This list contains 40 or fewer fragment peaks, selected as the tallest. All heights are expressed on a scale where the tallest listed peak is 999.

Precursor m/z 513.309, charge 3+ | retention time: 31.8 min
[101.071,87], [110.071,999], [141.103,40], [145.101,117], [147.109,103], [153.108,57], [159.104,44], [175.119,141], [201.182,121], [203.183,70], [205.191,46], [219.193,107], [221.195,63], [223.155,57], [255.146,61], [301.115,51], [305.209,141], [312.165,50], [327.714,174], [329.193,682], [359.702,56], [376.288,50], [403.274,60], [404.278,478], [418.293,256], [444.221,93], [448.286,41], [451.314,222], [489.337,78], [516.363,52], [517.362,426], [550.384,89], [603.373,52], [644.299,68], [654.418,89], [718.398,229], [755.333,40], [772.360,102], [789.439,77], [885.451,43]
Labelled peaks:
y1 +K[+304.2054]	451.314
y2 +V	550.384
b1 +[+304.2054]-L	418.293
b2 +A	489.337
b3 +N	603.373
b4 +D	718.398
b5 +A	789.439
imm(Q)	101.071
tag ion	305.209
Ranked matches:
* [+304.2054]-LANDAAQVK[+304.2054], very strong
Monoisotopic mass: 1536.9085 Da
Matched intensity: 21%
Cleavages seen: 7 of 8
Residues whose order the peaks leave open: A6-Q7

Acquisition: This sample is of Capra hircus origin. Sample conditions: strain: Anhui white goat; material: ovary; itraq mix: prepubertal and pubertal ovaries. Proteolytic enzyme: trypsin. What were the spectra measured on? Q Exactive HF.